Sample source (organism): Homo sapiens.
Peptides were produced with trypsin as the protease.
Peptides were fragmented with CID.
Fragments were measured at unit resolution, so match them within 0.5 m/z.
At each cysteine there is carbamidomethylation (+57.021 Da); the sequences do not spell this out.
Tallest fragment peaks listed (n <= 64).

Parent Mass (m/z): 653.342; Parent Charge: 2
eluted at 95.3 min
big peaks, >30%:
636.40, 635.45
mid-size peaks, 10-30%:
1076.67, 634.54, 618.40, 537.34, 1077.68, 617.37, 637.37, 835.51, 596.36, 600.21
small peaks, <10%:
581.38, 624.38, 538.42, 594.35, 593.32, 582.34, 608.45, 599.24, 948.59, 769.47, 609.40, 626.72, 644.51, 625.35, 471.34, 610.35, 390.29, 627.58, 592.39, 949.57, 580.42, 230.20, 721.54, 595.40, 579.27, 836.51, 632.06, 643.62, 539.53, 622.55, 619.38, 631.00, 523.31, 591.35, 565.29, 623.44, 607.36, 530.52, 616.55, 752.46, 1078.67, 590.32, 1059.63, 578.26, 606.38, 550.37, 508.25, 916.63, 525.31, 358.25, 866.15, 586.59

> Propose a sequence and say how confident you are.
1) TQQLNALFQDK - very high

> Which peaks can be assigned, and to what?
y9	1076.67
y4	537.34
y9 M+1	1077.68
y7	835.51
y8	948.59
b7	769.47
precursor-H2O++	644.51
b4	471.34
y3	390.29
y8 M+1	949.57
b2	230.20
y6	721.54
y7 M+1	836.51
b7-NH3	752.46
y9-NH3	1059.63
b8	916.63
b3	358.25

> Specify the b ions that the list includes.
b2, b3, b4, b7 and b8.

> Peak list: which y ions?
y3, y4, y6, y7, y8 and y9.

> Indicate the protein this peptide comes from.
Apolipoprotein A-IV (APOA4, P06727), residues 55 to 65.

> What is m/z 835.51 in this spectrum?
The ion y7 accounts for m/z 835.51: the last 7 residues (NALFQDK), charge 1+.